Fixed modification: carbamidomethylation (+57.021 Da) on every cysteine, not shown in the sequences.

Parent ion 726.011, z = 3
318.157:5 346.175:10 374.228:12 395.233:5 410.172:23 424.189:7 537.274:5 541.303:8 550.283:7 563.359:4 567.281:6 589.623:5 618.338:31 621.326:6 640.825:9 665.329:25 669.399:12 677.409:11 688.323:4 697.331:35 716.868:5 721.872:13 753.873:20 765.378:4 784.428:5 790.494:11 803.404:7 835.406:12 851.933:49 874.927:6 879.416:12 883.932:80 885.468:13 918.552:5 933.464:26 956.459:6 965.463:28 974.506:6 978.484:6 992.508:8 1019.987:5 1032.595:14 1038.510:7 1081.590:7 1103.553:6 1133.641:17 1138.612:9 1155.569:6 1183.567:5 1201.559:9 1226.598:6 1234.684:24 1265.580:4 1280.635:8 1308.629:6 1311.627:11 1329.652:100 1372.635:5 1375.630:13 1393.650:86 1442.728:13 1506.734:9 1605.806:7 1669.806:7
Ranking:
- M[+15.9949]VYPYLPEEM[+15.9949]RNPETFK 99%
Elemental formula: C98H146N22O30S2
Calculated mass: 2175.0017 Da
Matched intensity: 64%
Bond coverage: 8 of 16
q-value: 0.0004
Observed mass: 2175.011 Da
Explained peaks:
395.23  y3+
410.17  b3+
424.19  int(YPY)
537.27  int(YPYL)
589.62  y14+++
621.33  y5+
665.33  y11-CH4SO++
688.32  y11-H2O++
697.33  y11++
721.87  y12-CH4SO++
753.87  y12++
765.38  b6-H2O+
803.40  y13-CH4SO++
835.41  y13++
851.93  y14-CH4SO++
874.93  y14-H2O++
883.93  y14++
933.46  y15-CH4SO++
956.46  y15-H2O++
965.46  y15++
1038.51  y8+
1103.55  y9-CH4SO+
1329.65  y11-CH4SO+
1375.63  y11-H2O+
1393.65  y11+
1506.73  y12+
1605.81  y13-CH4SO+
1669.81  y13+

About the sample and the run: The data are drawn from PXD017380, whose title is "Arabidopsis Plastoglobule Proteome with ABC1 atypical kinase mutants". The origin of the sample is Arabidopsis thaliana. Proteins were cut into peptides with trypsin. Instrument | Q Exactive.